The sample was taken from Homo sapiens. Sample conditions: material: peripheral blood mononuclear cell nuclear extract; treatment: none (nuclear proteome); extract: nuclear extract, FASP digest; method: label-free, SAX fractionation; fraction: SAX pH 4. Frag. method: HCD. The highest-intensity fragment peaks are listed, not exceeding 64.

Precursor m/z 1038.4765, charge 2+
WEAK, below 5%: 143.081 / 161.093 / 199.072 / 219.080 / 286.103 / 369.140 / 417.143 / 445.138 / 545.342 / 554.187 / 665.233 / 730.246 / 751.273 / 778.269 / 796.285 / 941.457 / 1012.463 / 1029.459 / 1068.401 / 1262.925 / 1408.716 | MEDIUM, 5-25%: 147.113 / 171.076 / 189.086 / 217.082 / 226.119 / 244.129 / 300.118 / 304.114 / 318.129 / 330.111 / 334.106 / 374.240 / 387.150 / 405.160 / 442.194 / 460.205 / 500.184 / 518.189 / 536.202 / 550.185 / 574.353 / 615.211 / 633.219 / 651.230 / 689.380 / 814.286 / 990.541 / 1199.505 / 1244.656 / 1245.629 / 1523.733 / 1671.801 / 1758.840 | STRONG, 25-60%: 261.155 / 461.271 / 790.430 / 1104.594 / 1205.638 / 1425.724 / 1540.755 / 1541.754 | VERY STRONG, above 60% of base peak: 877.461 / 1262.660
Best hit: TSESMDYGTNLSTDLSLNK
Confidence: firm
Runners-up: none in contention
Precursor error: +0.9 ppm
Intensity explained: 89%
Backbone bonds with an ion: 17 of 18
Protein: Serine/threonine-protein kinase 10 (STK10, O94804)
Species: Homo sapiens
Neutral mass: 2074.938 Da
Ions assigned:
* 147.11 = y1
* 161.09 = a2
* 171.08 = b2-H2O
* 189.09 = b2
* 199.07 = internal-SE-H2O
* 217.08 = internal-SE
* 219.08 = internal-SM
* 244.13 = y2-NH3
* 261.16 = y2
* 286.10 = internal-SES-H2O
* 300.12 = b3-H2O
* 304.11 = internal-SES
* 318.13 = b3
* 334.11 = internal-SMD
* 374.24 = y3
* 387.15 = b4-H2O
* 405.16 = b4
* 461.27 = y4
* 518.19 = b5-H2O
* 536.20 = b5
* 574.35 = y5
* 633.22 = b6-H2O
* 651.23 = b6
* 689.38 = y6
* 790.43 = y7
* 796.29 = b7-H2O
* 814.29 = b7
* 877.46 = y8
* 990.54 = y9
* 1029.46 = precursor-H2O++
* 1068.40 = b10-H2O
* 1104.59 = y10
* 1199.51 = b11
* 1205.64 = y11
* 1244.66 = y12-H2O
* 1245.63 = y12-NH3
* 1262.66 = y12
* 1408.72 = y13-NH3
* 1425.72 = y13
* 1523.73 = y14-NH3
* 1540.76 = y14
* 1541.75 = y14 isotope
* 1671.80 = y15
* 1758.84 = y16